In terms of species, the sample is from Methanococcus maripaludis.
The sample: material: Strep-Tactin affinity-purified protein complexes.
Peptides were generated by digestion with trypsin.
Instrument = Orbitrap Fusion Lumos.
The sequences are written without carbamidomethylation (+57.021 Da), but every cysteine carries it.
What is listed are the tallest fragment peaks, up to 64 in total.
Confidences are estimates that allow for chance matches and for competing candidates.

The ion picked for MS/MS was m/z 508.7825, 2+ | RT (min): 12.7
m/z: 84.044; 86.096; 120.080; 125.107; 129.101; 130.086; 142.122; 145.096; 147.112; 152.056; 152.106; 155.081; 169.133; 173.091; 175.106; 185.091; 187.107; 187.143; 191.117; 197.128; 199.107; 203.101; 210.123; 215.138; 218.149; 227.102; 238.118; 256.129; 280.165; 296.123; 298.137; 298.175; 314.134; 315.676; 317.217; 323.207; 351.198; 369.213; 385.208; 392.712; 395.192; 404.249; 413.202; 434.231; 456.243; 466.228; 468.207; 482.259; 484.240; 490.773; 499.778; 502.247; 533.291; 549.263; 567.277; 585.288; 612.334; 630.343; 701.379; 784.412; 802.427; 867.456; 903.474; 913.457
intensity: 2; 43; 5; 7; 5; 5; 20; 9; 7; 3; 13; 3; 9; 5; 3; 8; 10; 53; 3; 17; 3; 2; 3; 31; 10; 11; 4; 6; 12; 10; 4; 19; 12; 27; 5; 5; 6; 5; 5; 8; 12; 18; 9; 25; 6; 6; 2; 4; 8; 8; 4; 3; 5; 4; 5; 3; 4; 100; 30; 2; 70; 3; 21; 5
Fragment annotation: 147.112 -> y1; 218.149 -> y2; 317.217 -> y3; 404.249 -> y4; 533.291 -> y5; 630.343 -> y6; 315.676 -> y6(2+); 701.379 -> y7; 351.198 -> y7(2+); 802.427 -> y8; 903.474 -> y9; 215.138 -> b2; 129.101 -> y1-H2O; 130.086 -> y1-NH3; 612.334 -> y6-H2O; 784.412 -> y8-H2O; 392.712 -> y8-H2O(2+); 197.128 -> b2-H2O; 298.175 -> b3-H2O; 369.213 -> b4-H2O; 187.143 -> a2; 499.778 -> prec-H2O(2+); 145.096 -> internal-TA-CO; 155.081 -> internal-TA-H2O; 173.091 -> internal-TA; 175.106 -> internal-TT-CO; 185.091 -> internal-TT-H2O; 187.107 -> internal-SV; 199.107 -> internal-PE-CO; 203.101 -> internal-TT; 227.102 -> internal-PE; 296.123 -> internal-PES-H2O; 298.137 -> internal-APE; 314.134 -> internal-PES; 413.202 -> internal-PESV; 484.240 -> internal-PESVA; 84.044 -> imm. E-H2O; 86.096 -> imm. L/I
Putative IDs:
1. LTTAPESVAK (confidence 99%)
Calculated mass: 1015.5550 Da
Share of listed intensity explained: 77%
Bonds covered: 9 of 9
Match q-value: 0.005
Protein's organism: Methanococcus maripaludis
Measured neutral mass: 1015.550 Da
Order taken from the database: none